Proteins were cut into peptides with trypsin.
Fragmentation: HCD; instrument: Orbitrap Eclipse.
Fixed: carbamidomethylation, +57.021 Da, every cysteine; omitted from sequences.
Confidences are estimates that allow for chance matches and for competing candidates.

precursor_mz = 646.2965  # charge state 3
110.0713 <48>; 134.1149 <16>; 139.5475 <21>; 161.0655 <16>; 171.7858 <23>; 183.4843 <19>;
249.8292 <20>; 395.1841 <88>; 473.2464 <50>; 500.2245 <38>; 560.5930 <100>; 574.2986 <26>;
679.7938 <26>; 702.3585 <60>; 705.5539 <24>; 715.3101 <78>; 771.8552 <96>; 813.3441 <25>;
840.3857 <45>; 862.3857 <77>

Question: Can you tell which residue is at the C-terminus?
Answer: Arginine (R)

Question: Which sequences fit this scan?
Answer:
- AWHLAETEHCGATPSNR [very high]

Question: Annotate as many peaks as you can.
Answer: 473.2464 -> y4, 574.2986 -> y5, 702.3585 -> y7, 862.3857 -> y8, 500.2245 -> y9^2, 679.7938 -> y12^2, 715.3101 -> y13^2, 771.8552 -> y14^2, 840.3857 -> y15^2, 560.5930 -> y15^3, 395.1841 -> b3, 110.0713 -> H immonium